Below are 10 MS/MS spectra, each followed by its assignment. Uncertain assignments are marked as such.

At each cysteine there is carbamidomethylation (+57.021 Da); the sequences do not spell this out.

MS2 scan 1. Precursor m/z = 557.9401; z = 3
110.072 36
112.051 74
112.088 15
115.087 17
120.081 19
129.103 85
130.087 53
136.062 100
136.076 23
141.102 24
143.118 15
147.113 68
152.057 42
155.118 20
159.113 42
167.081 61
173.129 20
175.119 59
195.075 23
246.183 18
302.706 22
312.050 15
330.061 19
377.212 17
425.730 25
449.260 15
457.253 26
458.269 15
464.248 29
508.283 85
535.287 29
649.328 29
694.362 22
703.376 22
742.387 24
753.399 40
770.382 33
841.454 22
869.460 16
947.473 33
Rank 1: no confident match

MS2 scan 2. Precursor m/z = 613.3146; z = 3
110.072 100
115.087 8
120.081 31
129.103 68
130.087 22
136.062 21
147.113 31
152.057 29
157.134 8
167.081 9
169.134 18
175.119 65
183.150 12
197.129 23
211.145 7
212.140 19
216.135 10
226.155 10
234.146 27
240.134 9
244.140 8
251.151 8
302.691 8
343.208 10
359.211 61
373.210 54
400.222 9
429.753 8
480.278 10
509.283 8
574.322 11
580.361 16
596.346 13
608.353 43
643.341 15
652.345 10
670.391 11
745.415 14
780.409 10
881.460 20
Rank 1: no peptide assigned

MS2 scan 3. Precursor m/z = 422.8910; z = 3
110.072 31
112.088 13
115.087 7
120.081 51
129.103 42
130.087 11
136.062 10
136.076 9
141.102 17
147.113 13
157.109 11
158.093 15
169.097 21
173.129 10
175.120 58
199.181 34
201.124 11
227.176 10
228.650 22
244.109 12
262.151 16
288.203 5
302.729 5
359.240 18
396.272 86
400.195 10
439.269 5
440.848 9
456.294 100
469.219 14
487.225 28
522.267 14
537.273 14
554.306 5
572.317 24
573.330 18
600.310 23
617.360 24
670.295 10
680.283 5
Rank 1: RSSS[+79.9663]SLLPALR
Assignment confidence: very low
Competing matches: RS[+79.9663]SSSLLPALR - very low; RSSSS[+79.9663]LLPALR - very low; RSS[+79.9663]SSLLPALR - very low
The fragments leave the site open.
Peak annotations, assuming the first:
Imm-R-NH3	112.088
y1-H2O	157.109
y1-NH3	158.093
y1	175.120
y4^2	228.650
y2	288.203
y3	359.240
b4-H3PO4	400.195
y4-NH3	439.269
y4	456.294
b5-H3PO4	487.225
b6-H3PO4	600.310
b6-H2O	680.283

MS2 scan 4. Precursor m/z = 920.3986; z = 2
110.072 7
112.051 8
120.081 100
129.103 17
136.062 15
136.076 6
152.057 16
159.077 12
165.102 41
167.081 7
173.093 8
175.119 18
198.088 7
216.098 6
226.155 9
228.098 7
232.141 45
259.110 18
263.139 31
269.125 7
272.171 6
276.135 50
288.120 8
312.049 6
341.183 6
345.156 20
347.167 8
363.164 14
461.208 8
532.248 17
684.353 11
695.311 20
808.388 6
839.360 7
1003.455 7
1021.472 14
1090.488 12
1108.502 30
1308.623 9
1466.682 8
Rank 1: FQSASISGS[+79.9663]SIYANDGR
Assignment confidence: low
Competing matches: FQSASISGSS[+79.9663]IYANDGR - low; FQSASIS[+79.9663]GSSIYANDGR - very low
The fragments leave the site open.
Peak annotations, assuming the first:
Imm-F	120.081
Imm-Y	136.076
internal-SA	159.077
y1	175.119
internal-QS-H2O	198.088
internal-QS	216.098
y2	232.141
b2-NH3	259.110
b2	276.135
b3-H2O	345.156
y3	347.167
b3	363.164
y4	461.208
y5	532.248
y6	695.311
y7	808.388
y10-H3PO4	1021.472
y11-H3PO4	1108.502
y13-H3PO4	1308.623
y15-H3PO4	1466.682

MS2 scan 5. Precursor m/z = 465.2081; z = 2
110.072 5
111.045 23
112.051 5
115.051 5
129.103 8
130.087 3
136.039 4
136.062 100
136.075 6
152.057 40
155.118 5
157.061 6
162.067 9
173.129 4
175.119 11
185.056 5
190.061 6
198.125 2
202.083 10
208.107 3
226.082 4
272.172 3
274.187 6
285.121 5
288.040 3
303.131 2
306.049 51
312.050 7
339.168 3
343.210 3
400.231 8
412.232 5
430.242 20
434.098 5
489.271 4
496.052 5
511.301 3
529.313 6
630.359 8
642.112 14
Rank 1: SNTVSS[+79.9663]VR
Assignment confidence: medium
Competing matches: SNTVS[+79.9663]SVR - very low
The fragments leave the site open.
Peak annotations, assuming the first:
y1	175.119
b2-NH3	185.056
b2	202.083
y2	274.187
b3-H2O	285.121
b3	303.131
y3-H3PO4	343.210
y4-H3PO4	430.242
y5-H3PO4	529.313
y6-H3PO4	630.359

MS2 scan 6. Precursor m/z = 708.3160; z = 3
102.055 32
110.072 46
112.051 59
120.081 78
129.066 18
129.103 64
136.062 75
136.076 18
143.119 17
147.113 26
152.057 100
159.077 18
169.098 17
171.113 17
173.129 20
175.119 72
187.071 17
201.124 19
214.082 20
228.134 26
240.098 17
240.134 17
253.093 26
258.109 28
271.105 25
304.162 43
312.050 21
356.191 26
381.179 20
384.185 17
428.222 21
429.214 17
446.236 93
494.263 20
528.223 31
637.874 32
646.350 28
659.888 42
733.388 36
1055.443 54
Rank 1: not identified

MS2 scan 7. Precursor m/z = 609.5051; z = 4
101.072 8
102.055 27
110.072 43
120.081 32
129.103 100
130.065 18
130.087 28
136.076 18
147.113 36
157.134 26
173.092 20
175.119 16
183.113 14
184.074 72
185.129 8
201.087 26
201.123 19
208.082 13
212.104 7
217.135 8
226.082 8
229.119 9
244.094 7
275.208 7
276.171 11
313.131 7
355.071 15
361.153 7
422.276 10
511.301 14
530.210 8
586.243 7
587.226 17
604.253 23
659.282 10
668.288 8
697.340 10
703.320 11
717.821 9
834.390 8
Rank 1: QYS[+79.9663]WGVAEVENEEHCDFKK
Assignment confidence: high
Chemical formula: C103H148N27O38PS; Calculated monoisotopic mass: 2433.9937 Da; Backbone bonds with an ion: 7 of 18
Peak annotations:
a1	101.072
Imm-E	102.055
Imm-H	110.072
Imm-F	120.081
y1-H2O	129.103
y1-NH3	130.087
Imm-Y	136.076
y1	147.113
y2	275.208
b3-H3PO4	361.153
y3	422.276
b5-H3PO4	604.253
y10-H2O^2	659.282
y10^2	668.288
y5	697.340
b6-H3PO4	703.320
y11^2	717.821
y6	834.390

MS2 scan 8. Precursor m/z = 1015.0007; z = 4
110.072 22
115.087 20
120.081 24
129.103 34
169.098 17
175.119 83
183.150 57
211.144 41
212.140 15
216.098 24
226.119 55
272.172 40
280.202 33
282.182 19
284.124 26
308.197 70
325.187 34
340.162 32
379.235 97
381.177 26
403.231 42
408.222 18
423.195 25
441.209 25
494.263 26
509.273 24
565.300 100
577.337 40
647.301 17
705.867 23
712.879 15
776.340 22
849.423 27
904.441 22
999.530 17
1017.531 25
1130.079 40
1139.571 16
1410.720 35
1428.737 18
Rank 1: no reliable match

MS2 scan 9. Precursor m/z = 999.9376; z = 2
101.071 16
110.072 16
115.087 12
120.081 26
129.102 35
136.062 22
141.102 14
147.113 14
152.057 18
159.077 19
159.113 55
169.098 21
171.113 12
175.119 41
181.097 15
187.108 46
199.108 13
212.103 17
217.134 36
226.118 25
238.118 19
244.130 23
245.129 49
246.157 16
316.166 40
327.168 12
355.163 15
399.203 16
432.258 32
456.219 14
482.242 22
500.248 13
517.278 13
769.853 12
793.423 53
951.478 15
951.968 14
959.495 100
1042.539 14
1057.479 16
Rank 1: no confident match

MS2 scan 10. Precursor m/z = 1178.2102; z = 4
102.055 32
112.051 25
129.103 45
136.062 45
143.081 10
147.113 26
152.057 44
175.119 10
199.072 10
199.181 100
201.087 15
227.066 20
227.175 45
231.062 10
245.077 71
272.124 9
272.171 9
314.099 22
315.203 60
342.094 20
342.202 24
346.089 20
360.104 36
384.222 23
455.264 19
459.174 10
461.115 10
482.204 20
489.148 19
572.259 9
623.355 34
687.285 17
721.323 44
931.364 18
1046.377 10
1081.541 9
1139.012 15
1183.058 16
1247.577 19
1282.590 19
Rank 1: no confident match

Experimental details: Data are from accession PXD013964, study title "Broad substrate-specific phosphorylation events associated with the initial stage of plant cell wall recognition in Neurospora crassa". The sample originates from Neurospora crassa. Source instrument: Q Exactive.